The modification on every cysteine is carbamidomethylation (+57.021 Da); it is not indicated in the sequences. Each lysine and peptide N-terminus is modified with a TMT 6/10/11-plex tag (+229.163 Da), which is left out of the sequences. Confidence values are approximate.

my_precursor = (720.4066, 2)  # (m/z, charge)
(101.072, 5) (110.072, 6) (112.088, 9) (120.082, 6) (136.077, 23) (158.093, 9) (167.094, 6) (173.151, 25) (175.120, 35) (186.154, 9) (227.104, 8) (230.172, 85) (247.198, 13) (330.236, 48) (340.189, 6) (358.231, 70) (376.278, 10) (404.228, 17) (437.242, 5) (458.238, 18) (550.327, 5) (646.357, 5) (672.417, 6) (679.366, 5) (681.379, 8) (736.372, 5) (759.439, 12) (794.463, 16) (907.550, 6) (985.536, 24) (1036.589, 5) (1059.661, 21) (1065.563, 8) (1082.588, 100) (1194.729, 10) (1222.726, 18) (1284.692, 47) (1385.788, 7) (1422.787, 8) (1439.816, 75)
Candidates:
1) QPPELLEASAR	99%
Mods: only the fixed ones
Elemental formula: C60[13C]4H107N16[15N]O20
Mass error: +0.3 ppm
Bonds covered: 7 of 10
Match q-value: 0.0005
Precursor neutral mass: 1438.799 Da
Assigned peaks:
immonium Q	101.072
immonium R-17	112.088
y1-17	158.093
y1	175.120
internal-PE	227.104
whole tag	230.172
a1	330.236
internal-PEL	340.189
b1	358.231
y4	404.228
internal-PPEL	437.242
internal-PPELL	550.327
y6	646.357
internal-PPELLE	679.366
b4	681.379
y7	759.439
b5	794.463
b6	907.550
y9	985.536
b7	1036.589
y10-17	1065.563
y10	1082.588
precursor	1439.816

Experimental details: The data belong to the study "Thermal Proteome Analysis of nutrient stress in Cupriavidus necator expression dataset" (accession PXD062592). The sample derives from Cupriavidus necator H16. Sample conditions: strain: H16; material: cells. Digested with trypsin. Run on Q Exactive. The peak lists were processed by MaxQuant, which moves fragments of known charge to their 1+ m/z.